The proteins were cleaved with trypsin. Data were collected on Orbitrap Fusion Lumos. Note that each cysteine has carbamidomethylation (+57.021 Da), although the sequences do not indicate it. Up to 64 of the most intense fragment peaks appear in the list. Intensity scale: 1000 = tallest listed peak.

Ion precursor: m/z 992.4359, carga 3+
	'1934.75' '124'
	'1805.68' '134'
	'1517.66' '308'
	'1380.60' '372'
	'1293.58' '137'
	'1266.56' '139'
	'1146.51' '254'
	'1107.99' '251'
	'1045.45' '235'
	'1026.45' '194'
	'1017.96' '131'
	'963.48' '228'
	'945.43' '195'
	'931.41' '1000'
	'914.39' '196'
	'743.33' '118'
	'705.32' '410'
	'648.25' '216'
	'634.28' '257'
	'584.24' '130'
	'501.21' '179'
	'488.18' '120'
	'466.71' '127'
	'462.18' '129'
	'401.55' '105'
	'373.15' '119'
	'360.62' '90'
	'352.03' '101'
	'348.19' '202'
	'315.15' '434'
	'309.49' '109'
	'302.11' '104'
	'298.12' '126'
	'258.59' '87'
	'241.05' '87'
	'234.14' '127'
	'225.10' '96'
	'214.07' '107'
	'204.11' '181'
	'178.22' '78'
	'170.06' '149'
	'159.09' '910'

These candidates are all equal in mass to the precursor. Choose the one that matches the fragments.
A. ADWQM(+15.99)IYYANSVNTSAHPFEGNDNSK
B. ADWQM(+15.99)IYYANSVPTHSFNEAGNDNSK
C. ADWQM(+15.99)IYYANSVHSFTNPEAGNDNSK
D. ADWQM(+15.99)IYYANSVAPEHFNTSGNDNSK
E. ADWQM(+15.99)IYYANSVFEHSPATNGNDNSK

The peptide is ADWQM(+15.99)IYYANSVHSFTNPEAGNDNSK (C).

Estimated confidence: very high, 99%
Assigned peaks:
| m/z | ion |
|---|---|
| 234.14 | y2 |
| 348.19 | y3 |
| 634.28 | y6 |
| 705.32 | y7 |
| 931.41 | y9 |
| 1045.45 | y10 |
| 1146.51 | y11 |
| 1293.58 | y12 |
| 1380.60 | y13 |
| 1517.66 | y14 |
| 1026.45 | y19 2+ |
| 1107.99 | y20 2+ |
| 373.15 | b3 |
| 501.21 | b4 |
| 648.25 | b5 |
| 914.39 | y9-NH3 |
| 1017.96 | y19-NH3 2+ |
| 225.10 | internal HS |
| 302.11 | internal DW |
| 315.15 | internal WQ |
| 462.18 | internal WQM(+15.99) |
| 159.09 | imm W |